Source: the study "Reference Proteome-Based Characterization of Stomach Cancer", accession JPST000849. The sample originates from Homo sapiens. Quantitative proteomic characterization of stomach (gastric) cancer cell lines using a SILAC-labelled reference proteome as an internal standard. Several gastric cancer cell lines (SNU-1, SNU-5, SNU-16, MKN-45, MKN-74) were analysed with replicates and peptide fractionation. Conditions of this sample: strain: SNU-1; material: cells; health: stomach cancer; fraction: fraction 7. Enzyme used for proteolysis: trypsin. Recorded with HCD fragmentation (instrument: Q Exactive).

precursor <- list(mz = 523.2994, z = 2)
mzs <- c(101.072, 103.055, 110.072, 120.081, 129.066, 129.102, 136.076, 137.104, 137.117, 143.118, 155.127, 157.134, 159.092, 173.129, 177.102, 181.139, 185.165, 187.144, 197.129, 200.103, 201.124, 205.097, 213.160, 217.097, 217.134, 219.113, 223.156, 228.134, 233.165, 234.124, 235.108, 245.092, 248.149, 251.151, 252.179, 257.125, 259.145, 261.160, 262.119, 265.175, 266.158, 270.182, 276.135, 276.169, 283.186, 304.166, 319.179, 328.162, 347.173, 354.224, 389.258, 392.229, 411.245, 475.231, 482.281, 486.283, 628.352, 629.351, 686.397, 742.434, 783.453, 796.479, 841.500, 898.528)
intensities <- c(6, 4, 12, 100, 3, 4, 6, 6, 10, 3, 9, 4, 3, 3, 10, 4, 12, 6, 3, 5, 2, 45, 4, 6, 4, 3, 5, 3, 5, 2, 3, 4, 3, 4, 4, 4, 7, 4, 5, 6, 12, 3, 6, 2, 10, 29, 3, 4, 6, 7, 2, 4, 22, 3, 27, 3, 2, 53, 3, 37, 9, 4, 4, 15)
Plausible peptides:
1) FGVIFAGAQK(+8.01)	99%
Modifications: a heavy SILAC label on K10
Error: -0.5 ppm
Intensity explained: 76%
Backbone bonds with an ion: 9 of 9
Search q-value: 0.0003
Source protein: Phosphoserine aminotransferase (PSAT1, Q9Y617)
Position in protein: 191-200
Precursor neutral mass: 1044.584 Da
Order taken from the database: none
Fragment annotation: y1 = 155.127; y2 = 283.186; y3 = 354.224; y4 = 411.245; y5 = 482.281; y6 = 629.351; y7 = 742.434; y8 = 841.500; y9 = 898.528; b2 = 205.097; b3 = 304.166; y1-H2O = 137.117; y2-H2O = 265.175; y2-NH3 = 266.158; a2 = 177.102; a3 = 276.169; internal AG = 129.066; internal VI-CO = 185.165; internal AQ = 200.103; internal VI = 213.160; internal FA = 219.113; internal IF-CO = 233.165; internal GAQ = 257.125; internal IF = 261.160; internal GVI = 270.182; internal FAG = 276.135; internal AGAQ = 328.162; internal FAGA = 347.173; immonium Q = 101.072; immonium F = 120.081